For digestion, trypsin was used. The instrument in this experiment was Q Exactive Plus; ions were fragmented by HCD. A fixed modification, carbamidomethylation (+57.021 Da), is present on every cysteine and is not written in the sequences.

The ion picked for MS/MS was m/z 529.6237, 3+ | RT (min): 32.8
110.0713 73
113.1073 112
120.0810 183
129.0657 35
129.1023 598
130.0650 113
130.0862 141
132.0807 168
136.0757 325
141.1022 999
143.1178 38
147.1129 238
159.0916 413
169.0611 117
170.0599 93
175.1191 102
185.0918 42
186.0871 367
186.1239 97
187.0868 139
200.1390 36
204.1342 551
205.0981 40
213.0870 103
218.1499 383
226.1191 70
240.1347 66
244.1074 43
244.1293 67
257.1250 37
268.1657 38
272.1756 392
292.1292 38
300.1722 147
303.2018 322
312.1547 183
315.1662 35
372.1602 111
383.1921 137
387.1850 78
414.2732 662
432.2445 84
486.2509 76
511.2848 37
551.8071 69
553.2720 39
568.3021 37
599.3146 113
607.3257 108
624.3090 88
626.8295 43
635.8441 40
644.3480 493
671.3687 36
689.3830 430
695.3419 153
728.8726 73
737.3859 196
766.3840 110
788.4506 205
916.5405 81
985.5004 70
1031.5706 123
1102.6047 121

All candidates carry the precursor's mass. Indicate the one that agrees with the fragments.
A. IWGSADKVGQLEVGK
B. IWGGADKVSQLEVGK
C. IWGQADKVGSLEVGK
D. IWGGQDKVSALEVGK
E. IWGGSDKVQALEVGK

C, namely IWGQADKVGSLEVGK. Ion types: b and y; matched: 7 for A, 9 for B, 13 for C, 8 for D and 8 for E.

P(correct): 0.99
Annotated peaks: 129.10 y1-H2O+, 130.09 y1-NH3+, 147.11 y1+, 159.09 imm(W), 186.12 y2-H2O+, 204.13 y2+, 226.12 VGS-H2O internal, 244.13 VGS internal, 257.13 GQA internal, 272.18 a2+, 300.17 b2+, 303.20 y3+, 315.17 ADK internal, 387.19 GSLE internal, 432.24 y4+, 551.81 y11++, 607.33 y12-NH3++, 644.35 y13++, 671.37 y7-H2O+, 689.38 y7+, 728.87 y14-NH3++, 737.39 y14++, 788.45 y8+, 916.54 y9+, 1031.57 y10+, 1102.60 y11+